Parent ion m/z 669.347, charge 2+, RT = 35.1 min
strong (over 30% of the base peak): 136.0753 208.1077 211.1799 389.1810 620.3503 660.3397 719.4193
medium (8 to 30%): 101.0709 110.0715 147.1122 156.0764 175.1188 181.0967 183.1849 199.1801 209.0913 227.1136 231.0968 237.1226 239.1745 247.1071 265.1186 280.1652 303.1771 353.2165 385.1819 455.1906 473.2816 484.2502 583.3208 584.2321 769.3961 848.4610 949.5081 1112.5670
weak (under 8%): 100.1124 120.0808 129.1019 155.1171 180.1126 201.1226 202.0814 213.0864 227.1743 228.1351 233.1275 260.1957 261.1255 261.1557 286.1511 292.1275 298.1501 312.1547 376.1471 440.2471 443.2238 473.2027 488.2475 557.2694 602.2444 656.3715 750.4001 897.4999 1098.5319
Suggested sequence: QPYTEVFGIQR
Certainty: secure
Chemical formula: C61H92N16O18 | Calculated mass: 1336.6776 Da | Intensity explained: 56% | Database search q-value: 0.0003 | Order not shown by the fragments: Q1-P2, G8-I9
Ions assigned:
a1	101.0709
F immonium	120.0808
Y immonium	136.0753
y1	175.1188
b2-H2O	208.1077
b2-NH3	209.0913
internal TE-H2O	213.0864
internal TE	231.0968
internal YT-CO	237.1226
internal YT-H2O	247.1071
internal YT	265.1186
y2-NH3	286.1511
y2	303.1771
b3	389.1810
b4-NH3	473.2027
y4	473.2816
b5-NH3	602.2444
y5	620.3503
prec-H2O++	660.3397
y6	719.4193
y7	848.4610
y8	949.5081
y9	1112.5670

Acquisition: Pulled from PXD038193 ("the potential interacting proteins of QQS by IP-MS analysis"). Sample species: Arabidopsis thaliana. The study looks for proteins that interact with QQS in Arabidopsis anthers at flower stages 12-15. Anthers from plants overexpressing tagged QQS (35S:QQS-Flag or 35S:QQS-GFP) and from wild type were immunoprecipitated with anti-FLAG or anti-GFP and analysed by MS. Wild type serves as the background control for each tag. Sample conditions: material: anthers; time: flower stage 12-15; genotype: wild type; extract: anti-FLAG immunoprecipitation. Digestion enzyme: trypsin. Recorded with HCD fragmentation (instrument: LTQ).